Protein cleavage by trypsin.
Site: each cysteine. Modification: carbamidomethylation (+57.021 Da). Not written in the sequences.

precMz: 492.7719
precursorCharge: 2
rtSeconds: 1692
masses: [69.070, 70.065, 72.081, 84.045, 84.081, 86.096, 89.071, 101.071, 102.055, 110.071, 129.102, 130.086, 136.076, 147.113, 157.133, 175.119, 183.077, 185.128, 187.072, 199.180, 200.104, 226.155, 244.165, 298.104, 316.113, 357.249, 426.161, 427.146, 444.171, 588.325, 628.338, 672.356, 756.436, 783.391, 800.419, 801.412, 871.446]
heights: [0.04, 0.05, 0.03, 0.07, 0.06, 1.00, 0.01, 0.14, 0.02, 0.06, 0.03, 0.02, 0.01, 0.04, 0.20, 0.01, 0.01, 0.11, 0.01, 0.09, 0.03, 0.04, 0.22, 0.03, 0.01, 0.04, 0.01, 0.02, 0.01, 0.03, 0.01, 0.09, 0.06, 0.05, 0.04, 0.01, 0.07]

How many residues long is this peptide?
9 residues.

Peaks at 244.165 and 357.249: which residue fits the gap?
The separation is 113.084, consistent with leucine or isoleucine (L/I) at residue mass 113.084.

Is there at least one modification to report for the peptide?
Negative.

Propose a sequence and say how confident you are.
* IAQGEELPK: high

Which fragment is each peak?
ion	m/z
immonium L/I	86.096
y2	244.165
a2	157.133
immonium Q	101.071
b2	185.128
y6	672.356
y8	871.446
immonium E-H2O	84.045
immonium K-NH3	84.081
immonium P	70.065
y7-NH3	783.391
y7	800.419
y2-H2O	226.155
y3	357.249
y1	147.113
internal-AQ	200.104
y1-H2O	129.102
internal-GEE-H2O	298.104
y1-NH3	130.086
immonium E	102.055
internal-GE	187.072
internal-QGEE	444.171
internal-GEE	316.113

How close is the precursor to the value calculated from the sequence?
Taking 492.7717 as the calculated m/z, the error equals +0.5 ppm.